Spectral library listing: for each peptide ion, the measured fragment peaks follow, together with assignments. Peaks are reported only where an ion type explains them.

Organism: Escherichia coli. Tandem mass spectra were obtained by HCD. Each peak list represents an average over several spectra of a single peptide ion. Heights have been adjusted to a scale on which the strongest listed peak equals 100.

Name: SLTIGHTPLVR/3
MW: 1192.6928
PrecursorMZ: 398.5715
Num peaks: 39
86.097 62 Imm-L/I
110.072 14 Imm-H
143.118 3 internal IG-CO
158.092 1 y1-NH3
167.093 5 internal GH-CO
171.113 1 internal IG
173.128 100 a2
175.119 11 y1
183.149 1 internal PL-CO
195.088 11 internal GH
201.123 15 b2
211.144 1 internal PL
239.114 3 internal HT
242.666 4 y4++
257.161 1 y2-NH3
274.187 2 y2
278.124 2 internal GHT-H2O
284.160 1 b3-H2O
296.135 6 internal GHT
296.166 2 b6-H2O++
302.171 1 b3
308.171 2 internal IGH
352.714 11 y6-H2O++
361.719 7 y6++
381.224 24 y7-H2O++
387.272 2 y3
390.230 13 y7++
437.767 5 y8-H2O++
446.772 5 y8++
467.298 2 y4-NH3
484.324 32 y4
488.290 7 y9-H2O++
497.295 12 y9++
567.361 2 y5-H2O
585.372 17 y5
591.324 1 b6-H2O
722.431 4 y6
761.441 3 y7-H2O
779.452 25 y7
How sure: very strong